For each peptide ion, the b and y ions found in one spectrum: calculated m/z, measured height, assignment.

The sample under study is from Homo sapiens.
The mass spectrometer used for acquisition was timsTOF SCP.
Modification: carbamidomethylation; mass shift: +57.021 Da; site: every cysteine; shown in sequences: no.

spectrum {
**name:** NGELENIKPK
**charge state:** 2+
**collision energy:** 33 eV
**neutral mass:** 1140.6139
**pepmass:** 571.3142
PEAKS
(244.166 59) <y2+> | (301.114 100) <b3+> | (372.261 86) <y3+> | (414.198 44) <b4+> | (485.345 28) <y4+> | (543.241 20) <b5+> |
(599.388 38) <y5+> | (657.284 30) <b6+> | (728.430 43) <y6+> | (770.368 15) <b7+> | (841.514 50) <y7+> | (898.463 23) <b8+> |
(970.557 20) <y8+> | (1027.578 77) <y9+>
}

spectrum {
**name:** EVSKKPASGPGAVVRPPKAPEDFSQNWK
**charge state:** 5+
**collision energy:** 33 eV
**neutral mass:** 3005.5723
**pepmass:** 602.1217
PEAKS
(447.235 64) <y3+> | (575.294 72) <y4+> | (611.280 100) <y10++> | (662.326 60) <y5+> | (809.394 70) <y6+> | (949.500 86) <y16++> |
(1062.055 48) <y19++> | (1150.516 58) <y9+>
}

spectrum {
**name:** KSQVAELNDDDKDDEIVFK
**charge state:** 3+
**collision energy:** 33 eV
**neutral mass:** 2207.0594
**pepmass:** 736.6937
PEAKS
(294.181 54) <y2+> | (393.250 52) <y3+> | (443.261 31) <b4+> | (506.334 49) <y4+> | (787.352 74) <b14++> | (851.874 100) <b15++> |
(865.430 53) <y7+> | (908.416 49) <b16++> | (1031.484 35) <b18++> | (1040.490 69) <y18++> | (1215.549 59) <b11+>
}

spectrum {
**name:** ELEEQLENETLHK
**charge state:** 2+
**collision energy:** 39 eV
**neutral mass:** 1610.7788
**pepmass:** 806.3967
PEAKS
(284.172 41) <y2+> | (372.177 100) <b3+> | (397.256 37) <y3+> | (498.303 55) <y4+> | (501.219 21) <b4+> | (627.346 60) <y5+> |
(629.278 12) <b5+> | (741.389 48) <y6+> | (742.362 32) <b6+> | (870.432 51) <y7+> | (871.404 23) <b7+> | (983.516 28) <y8+> |
(1111.574 24) <y9+> | (1369.659 42) <y11+>
}

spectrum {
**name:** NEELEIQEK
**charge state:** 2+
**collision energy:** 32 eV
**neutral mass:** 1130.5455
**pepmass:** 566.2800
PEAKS
(244.093 47) <b2+> | (373.135 41) <b3+> | (404.214 78) <y3+> | (486.219 65) <b4+> | (517.298 100) <y4+> | (615.262 56) <b5+> |
(646.341 89) <y5+> | (759.425 57) <y6+> | (856.405 31) <b7+> | (888.467 56) <y7+>
}

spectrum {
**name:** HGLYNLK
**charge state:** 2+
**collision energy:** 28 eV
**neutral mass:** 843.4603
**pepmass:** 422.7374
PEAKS
(308.172 91) <b3+> | (374.240 50) <y3+> | (471.235 60) <b4+> | (537.303 28) <y4+> | (585.278 100) <b5+> | (650.387 33) <y5+> |
(698.362 50) <b6+> | (707.409 47) <y6+>
}

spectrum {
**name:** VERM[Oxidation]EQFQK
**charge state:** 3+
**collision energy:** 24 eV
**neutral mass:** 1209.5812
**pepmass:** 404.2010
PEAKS
(275.171 67) <y2+> | (385.219 38) <b3+> | (422.240 53) <y3+> | (491.742 80) <y7++> | (532.255 84) <b4+> | (550.298 67) <y4+> |
(556.264 100) <y8++> | (661.297 55) <b5+> | (789.356 37) <b6+> | (936.424 46) <b7+>
}

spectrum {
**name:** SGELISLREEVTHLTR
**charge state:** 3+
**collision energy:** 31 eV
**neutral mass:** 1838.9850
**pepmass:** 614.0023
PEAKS
(274.103 74) <b3+> | (387.187 73) <b4+> | (500.271 97) <b5+> | (526.310 100) <y4+> | (670.868 28) <y11++> | (783.952 85) <y13++>
}

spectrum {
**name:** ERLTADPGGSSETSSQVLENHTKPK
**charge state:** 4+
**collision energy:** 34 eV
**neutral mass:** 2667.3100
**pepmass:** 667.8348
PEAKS
(286.151 41) <b2+> | (399.235 63) <b3+> | (473.308 55) <y4+> | (500.283 32) <b4+> | (597.336 31) <y10++> | (640.852 76) <y11++> |
(684.367 53) <y12++> | (686.347 100) <b6+> | (734.891 36) <y13++> | (783.400 31) <b7+> | (799.413 56) <y14++> | (840.421 31) <b8+> |
(842.929 56) <y15++> | (853.453 46) <y7+> | (1071.506 44) <b11+>
}

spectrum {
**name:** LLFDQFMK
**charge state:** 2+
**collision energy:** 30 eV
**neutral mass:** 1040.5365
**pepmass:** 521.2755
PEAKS
(227.175 91) <b2+> | (425.222 45) <y3+> | (553.280 64) <y4+> | (668.307 72) <y5+> | (815.376 100) <y6+> | (928.460 68) <y7+>
}

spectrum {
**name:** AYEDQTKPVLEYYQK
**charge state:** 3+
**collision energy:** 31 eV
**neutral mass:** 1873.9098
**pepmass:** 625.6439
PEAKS
(235.108 20) <b2+> | (275.171 47) <y2+> | (364.150 44) <b3+> | (438.235 34) <y3+> | (479.177 36) <b4+> | (516.753 29) <b9++> |
(520.277 48) <y8++> | (584.324 40) <y9++> | (601.298 23) <y4+> | (607.236 40) <b5+> | (634.848 55) <y10++> | (698.877 18) <y11++> |
(708.284 36) <b6+> | (730.341 32) <y5+> | (756.391 72) <y12++> | (820.912 100) <y13++> | (836.378 39) <b7+> | (843.425 27) <y6+> |
(902.444 41) <y14++> | (933.431 9) <b8+> | (942.493 34) <y7+> | (1039.546 39) <y8+> | (1145.584 26) <b10+> | (1167.641 34) <y9+>
}